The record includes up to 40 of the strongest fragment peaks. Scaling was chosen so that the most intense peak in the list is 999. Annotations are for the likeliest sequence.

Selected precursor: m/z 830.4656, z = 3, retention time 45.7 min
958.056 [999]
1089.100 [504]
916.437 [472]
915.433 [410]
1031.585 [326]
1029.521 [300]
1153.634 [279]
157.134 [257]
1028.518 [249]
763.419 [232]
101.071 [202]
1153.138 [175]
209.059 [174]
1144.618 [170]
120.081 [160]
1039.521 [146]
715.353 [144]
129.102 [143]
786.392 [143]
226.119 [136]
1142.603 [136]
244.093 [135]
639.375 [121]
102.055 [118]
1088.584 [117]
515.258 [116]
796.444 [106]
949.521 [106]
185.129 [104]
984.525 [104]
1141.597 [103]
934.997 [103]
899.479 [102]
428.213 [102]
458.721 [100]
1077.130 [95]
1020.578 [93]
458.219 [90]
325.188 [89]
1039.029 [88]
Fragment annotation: 796.444: y13 2+; 958.056: y16 2+; 1031.585: y17 2+; 1089.100: y18 2+; 1153.138: y19 2+; 185.129: b2; 428.213: b4; 1144.618: y19-NH3 2+; 157.134: a2; 101.071: Imm-Q; 102.055: Imm-E; 120.081: Imm-F; 1153.634: y19 2+ isotope
Plausible peptides:
1) ALQDFPLIEKIYLVGREETVR [probable]
Modified residues: none | Calculated mass: 2488.3690 Da | Mass error: +2.4 ppm | Cleavages seen: 5 of 20 | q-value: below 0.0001 | Protein's organism: Akkermansia muciniphila | Residues the ladder does not order: A1-L2, P6-I8, E9-R21

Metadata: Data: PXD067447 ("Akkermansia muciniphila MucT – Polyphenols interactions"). Sample: Akkermansia muciniphila ATCC BAA-835. Recorded for this sample: strain: MucT (ATCC BAA-835); material: cells; medium: basal medium; treatment: vehicle control; time: 12 h. Digested with trypsin. For these measurements the instrument was Orbitrap Exploris 480 and fragmentation was done by HCD.